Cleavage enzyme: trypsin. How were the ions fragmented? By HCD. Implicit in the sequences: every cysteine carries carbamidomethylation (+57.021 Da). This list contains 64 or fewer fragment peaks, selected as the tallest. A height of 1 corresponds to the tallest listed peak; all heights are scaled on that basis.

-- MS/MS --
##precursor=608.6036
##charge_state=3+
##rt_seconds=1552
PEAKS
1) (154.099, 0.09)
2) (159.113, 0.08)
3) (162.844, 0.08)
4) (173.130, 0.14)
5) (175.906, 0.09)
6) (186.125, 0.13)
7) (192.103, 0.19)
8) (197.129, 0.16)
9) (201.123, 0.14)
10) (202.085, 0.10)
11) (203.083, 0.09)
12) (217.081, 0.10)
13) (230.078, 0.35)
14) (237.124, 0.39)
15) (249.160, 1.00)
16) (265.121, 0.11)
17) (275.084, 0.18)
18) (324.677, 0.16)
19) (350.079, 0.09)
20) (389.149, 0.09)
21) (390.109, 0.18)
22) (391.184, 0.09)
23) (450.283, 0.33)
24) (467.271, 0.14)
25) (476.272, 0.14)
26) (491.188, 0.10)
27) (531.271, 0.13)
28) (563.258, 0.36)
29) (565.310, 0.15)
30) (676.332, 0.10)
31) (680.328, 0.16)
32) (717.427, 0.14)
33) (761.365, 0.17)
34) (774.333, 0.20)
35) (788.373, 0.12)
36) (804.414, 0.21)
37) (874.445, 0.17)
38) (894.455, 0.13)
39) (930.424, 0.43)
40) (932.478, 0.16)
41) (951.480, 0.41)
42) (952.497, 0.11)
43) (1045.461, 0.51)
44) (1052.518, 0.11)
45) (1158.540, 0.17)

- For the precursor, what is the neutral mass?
  1822.789 Da, from (m/z − 1.00728) × 3.

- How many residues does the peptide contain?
  A total of 14 residues.

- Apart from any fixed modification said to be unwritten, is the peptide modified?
  Nope.

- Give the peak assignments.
  249.160 a_2+; 1045.461 y_8+; 930.424 y_7+; 450.283 y_3+; 774.333 y_12++; 390.109 internal-DNC; 1158.540 y_9+; 680.328 y_5+; 565.310 y_4+; 389.149 internal-CLD

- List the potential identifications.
  YIDNCLDSYDDFRK, probability 0.99

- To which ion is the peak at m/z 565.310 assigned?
  m/z 565.310 is identified as y_4+, representing the last 4 residues (DFRK), charge 1+.

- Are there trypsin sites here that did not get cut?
  Count: 1. Location: after R13.